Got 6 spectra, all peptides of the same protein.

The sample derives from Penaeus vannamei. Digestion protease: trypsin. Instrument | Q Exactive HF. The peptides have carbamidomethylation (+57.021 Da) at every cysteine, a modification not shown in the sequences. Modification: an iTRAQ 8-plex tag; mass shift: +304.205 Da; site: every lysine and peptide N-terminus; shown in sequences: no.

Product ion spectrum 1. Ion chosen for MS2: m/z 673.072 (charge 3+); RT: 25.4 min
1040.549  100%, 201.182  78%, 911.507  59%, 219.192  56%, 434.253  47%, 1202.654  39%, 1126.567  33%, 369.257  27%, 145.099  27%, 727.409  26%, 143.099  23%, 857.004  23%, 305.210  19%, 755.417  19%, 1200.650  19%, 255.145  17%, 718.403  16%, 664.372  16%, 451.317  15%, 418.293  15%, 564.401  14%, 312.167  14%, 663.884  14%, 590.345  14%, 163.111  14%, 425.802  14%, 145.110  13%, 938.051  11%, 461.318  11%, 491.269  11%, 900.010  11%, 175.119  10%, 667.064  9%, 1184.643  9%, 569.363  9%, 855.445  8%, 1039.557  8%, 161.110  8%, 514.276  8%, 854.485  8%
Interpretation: KIASENSDLK [confident, 99%]
Peaks accounted for:
  305.210 tag ion
  369.257 b1²⁺
  425.802 b2²⁺
  451.317 y1
  461.318 b3²⁺
  564.401 y2
  569.363 b5²⁺
  667.064 parent-H2O³⁺
  718.403 b8-H2O²⁺
  727.409 b8²⁺

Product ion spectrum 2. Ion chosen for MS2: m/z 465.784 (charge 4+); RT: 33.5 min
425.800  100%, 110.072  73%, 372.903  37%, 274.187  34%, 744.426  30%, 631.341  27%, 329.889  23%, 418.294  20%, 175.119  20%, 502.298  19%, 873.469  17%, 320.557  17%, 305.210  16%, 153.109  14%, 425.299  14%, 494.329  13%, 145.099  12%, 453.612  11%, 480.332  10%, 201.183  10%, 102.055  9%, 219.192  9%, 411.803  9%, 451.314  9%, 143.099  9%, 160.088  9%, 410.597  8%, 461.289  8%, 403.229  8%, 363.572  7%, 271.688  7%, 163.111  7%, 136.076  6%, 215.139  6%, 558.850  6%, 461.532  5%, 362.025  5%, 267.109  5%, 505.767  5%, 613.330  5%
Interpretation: IKHELEVEVR [confident, 99%]
Peaks accounted for:
  102.055 immonium E
  110.072 immonium H
  175.119 y1
  267.109 int. HE
  274.187 y2
  305.210 tag ion
  329.889 b3³⁺
  372.903 b4³⁺
  403.229 y3
  410.597 b5³⁺
  418.294 b1
  425.800 b2²⁺
  453.612 b6³⁺
  461.289 parent-H2O⁴⁺
  461.532 parent-NH3⁴⁺
  494.329 b3²⁺
  502.298 y4
  505.767 y8²⁺
  558.850 b4²⁺
  613.330 y5-H2O
  631.341 y5
  744.426 y6
  873.469 y7

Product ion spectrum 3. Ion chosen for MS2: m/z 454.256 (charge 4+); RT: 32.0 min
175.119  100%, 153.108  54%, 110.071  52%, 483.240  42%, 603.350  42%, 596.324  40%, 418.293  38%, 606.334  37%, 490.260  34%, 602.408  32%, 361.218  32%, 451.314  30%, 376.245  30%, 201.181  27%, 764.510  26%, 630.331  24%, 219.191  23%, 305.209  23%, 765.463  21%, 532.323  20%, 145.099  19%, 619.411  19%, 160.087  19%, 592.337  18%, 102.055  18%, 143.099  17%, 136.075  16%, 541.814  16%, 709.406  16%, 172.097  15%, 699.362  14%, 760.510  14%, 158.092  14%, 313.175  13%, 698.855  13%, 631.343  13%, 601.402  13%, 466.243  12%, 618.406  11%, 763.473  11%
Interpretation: LHIREEELESVR [confident, 99%]
Peaks accounted for:
  102.055 immonium E
  110.071 immonium H
  158.092 y1-NH3
  175.119 y1
  305.209 tag ion
  361.218 y3
  418.293 b1
  466.243 y11³⁺
  490.260 y4
  541.814 b6²⁺
  603.350 y5
  606.334 b7²⁺
  630.331 y10²⁺
  698.855 y11²⁺
  699.362 y11²⁺ iso1

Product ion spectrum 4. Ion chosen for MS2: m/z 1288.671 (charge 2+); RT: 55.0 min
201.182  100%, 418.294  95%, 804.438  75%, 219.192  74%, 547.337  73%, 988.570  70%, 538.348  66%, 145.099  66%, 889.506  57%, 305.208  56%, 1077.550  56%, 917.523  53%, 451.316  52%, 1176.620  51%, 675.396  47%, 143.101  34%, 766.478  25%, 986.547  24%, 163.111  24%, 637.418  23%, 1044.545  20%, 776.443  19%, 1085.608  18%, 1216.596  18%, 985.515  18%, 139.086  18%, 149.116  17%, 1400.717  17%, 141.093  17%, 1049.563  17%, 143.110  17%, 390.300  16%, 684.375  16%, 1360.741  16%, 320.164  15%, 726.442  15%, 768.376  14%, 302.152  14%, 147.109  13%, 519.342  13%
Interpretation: LEQELCVIAGDYDEVSK [confident, 99%]
Peaks accounted for:
  390.300 a1
  418.294 b1
  451.316 y1
  519.342 a2
  538.348 y2
  547.337 b2
  637.418 y3
  675.396 b3
  776.443 a4
  804.438 b4
  917.523 b5
  1044.545 y6
  1049.563 a6
  1077.550 b6
  1176.620 b7
  1216.596 y8
  1360.741 b9
  1400.717 y10

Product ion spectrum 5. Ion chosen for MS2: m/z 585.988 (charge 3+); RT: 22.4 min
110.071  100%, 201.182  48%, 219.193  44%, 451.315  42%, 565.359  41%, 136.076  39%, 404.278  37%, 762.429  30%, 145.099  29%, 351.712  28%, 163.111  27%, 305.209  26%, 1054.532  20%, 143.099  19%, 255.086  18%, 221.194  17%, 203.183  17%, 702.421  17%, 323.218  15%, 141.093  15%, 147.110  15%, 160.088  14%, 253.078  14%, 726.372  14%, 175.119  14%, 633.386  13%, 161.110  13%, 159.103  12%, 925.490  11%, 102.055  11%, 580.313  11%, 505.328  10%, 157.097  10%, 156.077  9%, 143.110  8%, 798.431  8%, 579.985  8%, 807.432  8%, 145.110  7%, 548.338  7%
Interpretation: VTQEYEHNK [confident, 99%]
Peaks accounted for:
  102.055 immonium E
  110.071 immonium H
  136.076 immonium Y
  351.712 y3²⁺
  404.278 b1
  451.315 y1
  505.328 b2
  548.338 y2-NH3
  565.359 y2
  579.985 parent-H2O³⁺
  580.313 parent-NH3³⁺
  633.386 b3
  702.421 y3
  762.429 b4
  925.490 b5
  1054.532 b6

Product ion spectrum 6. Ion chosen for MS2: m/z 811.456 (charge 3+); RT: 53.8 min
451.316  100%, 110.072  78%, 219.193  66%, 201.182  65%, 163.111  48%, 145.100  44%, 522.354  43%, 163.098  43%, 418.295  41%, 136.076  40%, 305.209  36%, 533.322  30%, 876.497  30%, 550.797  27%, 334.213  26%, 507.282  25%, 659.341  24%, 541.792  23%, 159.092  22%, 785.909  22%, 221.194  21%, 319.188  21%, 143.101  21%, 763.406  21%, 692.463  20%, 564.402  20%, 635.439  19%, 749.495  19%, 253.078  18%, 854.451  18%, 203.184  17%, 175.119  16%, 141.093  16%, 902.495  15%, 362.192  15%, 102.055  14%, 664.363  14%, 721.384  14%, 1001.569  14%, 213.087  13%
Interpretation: LESELHSLNNELNALK [confident, 99%]
Peaks accounted for:
  102.055 immonium E
  110.072 immonium H
  418.295 b1
  451.316 y1
  507.282 b6²⁺
  541.792 b7-H2O²⁺
  550.797 b7²⁺
  564.402 y2
  635.439 y3
  664.363 b9²⁺
  721.384 b10²⁺
  763.406 b4
  785.909 b11²⁺
  876.497 b5

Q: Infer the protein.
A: Paramyosin (C7M84_006921, A0A3R7QCP1).

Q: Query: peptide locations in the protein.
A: LESELHSLNNELNALK (213-228), VTQEYEHNK (368-376), KIASENSDLK (388-397), IKHELEVEVR (406-415), LHIREEELESVR (460-471), LEQELCVIAGDYDEVSK (608-624).

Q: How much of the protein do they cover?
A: The protein has 828 residues and they cover 74 of them (9%).